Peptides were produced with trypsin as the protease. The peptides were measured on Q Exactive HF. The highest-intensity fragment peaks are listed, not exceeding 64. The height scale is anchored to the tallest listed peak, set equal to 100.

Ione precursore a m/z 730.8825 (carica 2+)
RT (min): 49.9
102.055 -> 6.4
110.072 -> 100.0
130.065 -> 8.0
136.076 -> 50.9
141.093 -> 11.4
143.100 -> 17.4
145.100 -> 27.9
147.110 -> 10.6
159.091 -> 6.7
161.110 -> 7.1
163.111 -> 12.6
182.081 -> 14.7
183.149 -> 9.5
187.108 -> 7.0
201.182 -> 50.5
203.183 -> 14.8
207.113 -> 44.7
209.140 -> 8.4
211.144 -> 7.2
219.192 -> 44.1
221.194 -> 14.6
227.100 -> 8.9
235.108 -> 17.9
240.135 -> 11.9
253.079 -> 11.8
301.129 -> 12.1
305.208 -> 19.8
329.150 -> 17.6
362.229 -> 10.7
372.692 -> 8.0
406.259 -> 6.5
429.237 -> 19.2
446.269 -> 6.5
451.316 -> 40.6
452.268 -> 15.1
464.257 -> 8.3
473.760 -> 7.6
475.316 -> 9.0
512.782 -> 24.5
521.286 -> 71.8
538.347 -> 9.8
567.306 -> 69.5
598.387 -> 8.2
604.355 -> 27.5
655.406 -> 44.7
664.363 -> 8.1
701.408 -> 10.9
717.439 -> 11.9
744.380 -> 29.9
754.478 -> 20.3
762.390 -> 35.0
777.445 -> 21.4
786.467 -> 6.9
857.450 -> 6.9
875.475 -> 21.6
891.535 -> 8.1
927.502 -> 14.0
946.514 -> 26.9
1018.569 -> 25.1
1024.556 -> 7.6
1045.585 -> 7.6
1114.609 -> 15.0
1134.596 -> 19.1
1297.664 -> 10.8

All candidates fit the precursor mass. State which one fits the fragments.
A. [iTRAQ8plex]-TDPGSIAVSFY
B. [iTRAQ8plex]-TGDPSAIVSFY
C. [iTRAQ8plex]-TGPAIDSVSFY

Answer: A

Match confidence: 0.99
Annotation: 182.081 y1, 329.150 y2, 406.259 b1, 521.286 b2, 762.390 b5, 875.475 b6, 946.514 b7, 1045.585 b8, 744.380 b5-H2O, 1114.609 b9-H2O, 136.076 immonium Y